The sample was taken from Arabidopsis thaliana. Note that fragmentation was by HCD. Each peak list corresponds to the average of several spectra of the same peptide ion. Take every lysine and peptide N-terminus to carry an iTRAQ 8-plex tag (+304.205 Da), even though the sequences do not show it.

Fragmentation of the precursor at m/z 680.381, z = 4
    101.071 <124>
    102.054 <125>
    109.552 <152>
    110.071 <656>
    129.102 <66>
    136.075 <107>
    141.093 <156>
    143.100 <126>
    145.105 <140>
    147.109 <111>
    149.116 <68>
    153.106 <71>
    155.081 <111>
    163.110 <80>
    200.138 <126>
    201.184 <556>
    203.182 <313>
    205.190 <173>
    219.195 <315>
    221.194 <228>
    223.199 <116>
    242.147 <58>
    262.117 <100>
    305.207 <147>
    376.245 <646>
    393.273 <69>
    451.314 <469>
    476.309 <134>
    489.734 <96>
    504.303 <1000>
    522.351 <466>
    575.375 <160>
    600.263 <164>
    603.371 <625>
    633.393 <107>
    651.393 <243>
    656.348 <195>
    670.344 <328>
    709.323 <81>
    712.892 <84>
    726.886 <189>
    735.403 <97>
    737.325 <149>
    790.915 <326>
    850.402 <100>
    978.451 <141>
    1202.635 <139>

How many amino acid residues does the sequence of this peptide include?
The peptide has 19 residues.

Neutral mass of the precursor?
2717.495 Da [(m/z − 1.00728) × 4].

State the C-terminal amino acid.
K, that is, lysine.

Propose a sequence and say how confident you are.
AQVPGTTQDHLQIFNIEAK
Reliability: 99%
Close rivals: none found

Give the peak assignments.
101.071,Imm-Q
102.054,Imm-E
110.071,Imm-H
155.081,PG internal
242.147,LQ internal
262.117,FN internal
305.207,tag ion
376.245,b1
451.314,y1
476.309,a2
504.303,b2
522.351,y2
575.375,a3
600.263,PGTTQD internal
603.371,b3
651.393,y3
670.344,b10 2+
726.886,b11 2+
790.915,b12 2+

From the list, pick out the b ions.
b1, b2, b3, b10, b11 and b12.

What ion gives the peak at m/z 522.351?
m/z: 522.351 | Ion: y2 | Description: the last 2 residues (AK), charge 1+